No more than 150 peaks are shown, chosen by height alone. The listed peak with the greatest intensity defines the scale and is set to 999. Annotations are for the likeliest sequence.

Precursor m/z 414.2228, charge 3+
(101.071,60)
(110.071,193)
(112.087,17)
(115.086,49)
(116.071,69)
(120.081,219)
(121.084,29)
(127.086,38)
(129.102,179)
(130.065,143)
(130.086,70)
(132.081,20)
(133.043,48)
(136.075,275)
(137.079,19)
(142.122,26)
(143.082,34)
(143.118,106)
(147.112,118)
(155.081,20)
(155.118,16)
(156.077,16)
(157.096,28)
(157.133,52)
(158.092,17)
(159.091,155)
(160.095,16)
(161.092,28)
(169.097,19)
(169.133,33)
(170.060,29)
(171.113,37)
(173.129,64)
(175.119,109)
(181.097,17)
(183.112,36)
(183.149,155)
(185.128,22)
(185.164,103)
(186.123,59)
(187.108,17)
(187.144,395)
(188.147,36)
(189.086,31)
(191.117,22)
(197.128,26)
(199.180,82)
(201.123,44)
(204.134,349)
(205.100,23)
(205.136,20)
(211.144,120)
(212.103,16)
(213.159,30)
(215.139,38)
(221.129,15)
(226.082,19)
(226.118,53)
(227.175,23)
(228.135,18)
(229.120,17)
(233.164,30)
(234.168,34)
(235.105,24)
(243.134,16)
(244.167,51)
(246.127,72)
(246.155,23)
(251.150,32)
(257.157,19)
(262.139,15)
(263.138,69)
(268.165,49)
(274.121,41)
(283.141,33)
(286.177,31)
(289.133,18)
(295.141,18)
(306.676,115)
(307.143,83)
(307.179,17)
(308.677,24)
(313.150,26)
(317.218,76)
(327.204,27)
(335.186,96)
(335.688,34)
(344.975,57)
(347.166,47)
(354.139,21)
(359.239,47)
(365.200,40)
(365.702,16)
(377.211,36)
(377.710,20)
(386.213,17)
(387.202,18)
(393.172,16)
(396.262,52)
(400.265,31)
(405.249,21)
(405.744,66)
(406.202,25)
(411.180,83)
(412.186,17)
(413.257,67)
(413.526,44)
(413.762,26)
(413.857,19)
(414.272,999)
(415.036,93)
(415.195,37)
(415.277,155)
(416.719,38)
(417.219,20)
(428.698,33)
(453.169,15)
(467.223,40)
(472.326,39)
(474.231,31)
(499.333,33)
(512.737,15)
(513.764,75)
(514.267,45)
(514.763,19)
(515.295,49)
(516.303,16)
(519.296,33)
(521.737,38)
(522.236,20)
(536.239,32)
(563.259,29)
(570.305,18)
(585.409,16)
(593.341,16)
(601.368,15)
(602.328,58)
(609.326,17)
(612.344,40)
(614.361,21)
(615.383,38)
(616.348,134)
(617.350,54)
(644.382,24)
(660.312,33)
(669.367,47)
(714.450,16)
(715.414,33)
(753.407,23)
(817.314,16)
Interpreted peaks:
147.11,y1
307.14,y2
519.30,y4
616.35,y5
308.68,y5²⁺
753.41,y6
513.76,y8²⁺
570.31,y9²⁺
215.14,b2
129.10,y1-H2O
130.09,y1-NH3
289.13,y2-H2O
197.13,b2-H2O
187.14,a2
110.07,immonium H
133.04,immonium C(cam)
188.15,a2 iso1
514.27,y8²⁺ iso1
514.76,y8²⁺ iso2
617.35,y5 iso1
Match: TIC(cam)LHPLVC(cam)K
Confidence: very high
Chemical formula: C54H93N15O14S2
Mass error: -0.2 ppm
Explained intensity: 19%
Bond coverage: 7 of 9
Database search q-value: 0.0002
Protein match: DNA-directed RNA polymerase subunit beta' (rpoC1, P56763)
Protein positions: 475-484
Organism: Arabidopsis thaliana
Order not fixed by the main ion series: C3-L4, L7-V8

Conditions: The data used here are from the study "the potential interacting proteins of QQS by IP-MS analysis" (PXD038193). Sample organism: Arabidopsis thaliana. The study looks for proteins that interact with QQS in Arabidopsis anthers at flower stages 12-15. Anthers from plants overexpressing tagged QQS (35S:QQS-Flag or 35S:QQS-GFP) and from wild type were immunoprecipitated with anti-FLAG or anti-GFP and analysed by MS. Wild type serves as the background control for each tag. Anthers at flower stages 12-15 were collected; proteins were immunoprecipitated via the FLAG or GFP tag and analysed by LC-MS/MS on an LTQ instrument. Recorded for this sample: material: anthers; time: flower stage 12-15; genotype: QQS overexpression (35S:QQS-GFP); extract: anti-GFP immunoprecipitation. Enzyme: trypsin. Note that the data were acquired on LTQ with HCD fragmentation.